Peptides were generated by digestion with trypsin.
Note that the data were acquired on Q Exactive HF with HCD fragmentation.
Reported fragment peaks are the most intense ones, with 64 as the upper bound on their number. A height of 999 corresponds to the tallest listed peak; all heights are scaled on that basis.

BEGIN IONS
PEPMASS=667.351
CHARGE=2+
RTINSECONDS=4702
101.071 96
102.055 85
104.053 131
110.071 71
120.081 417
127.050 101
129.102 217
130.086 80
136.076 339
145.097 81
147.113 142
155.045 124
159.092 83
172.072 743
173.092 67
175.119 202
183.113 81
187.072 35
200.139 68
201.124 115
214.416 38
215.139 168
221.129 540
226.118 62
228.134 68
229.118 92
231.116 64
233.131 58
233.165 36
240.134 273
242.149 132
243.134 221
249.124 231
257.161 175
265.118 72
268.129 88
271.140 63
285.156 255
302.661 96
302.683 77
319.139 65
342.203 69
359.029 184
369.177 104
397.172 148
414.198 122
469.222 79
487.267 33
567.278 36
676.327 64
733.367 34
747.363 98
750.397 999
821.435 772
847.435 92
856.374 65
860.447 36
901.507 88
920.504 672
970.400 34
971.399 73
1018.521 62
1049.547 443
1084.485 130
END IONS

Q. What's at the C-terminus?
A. That is arginine (R).

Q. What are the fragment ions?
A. {"y1": 175.119, "y3": 469.222, "y6": 750.397, "y7": 821.435, "y8": 920.504, "y9": 1049.547, "b2": 172.072, "b3": 285.156, "b4": 414.198, "y6-NH3": 733.367, "b2-NH3": 155.045, "b3-NH3": 268.129, "b4-NH3": 397.172, "b6-NH3": 567.278, "a3": 257.161, "int(NI-CO)": 200.139, "int(EV-CO)": 201.124, "int(IE-CO)": 215.139, "int(NI)": 228.134, "int(EV)": 229.118, "int(IE)": 243.134, "int(IEV)": 342.203, "Imm-E": 102.055, "Imm-M": 104.053, "Imm-Y": 136.076}

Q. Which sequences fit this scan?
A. GNIEVAPLAYMR
Posterior probability: 99%

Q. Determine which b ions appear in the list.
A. b2, b3 and b4.

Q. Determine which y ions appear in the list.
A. y1, y3, y6, y7, y8 and y9.

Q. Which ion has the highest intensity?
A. Peak at m/z 750.397, assigned y6: the last 6 residues (PLAYMR), charge 1+.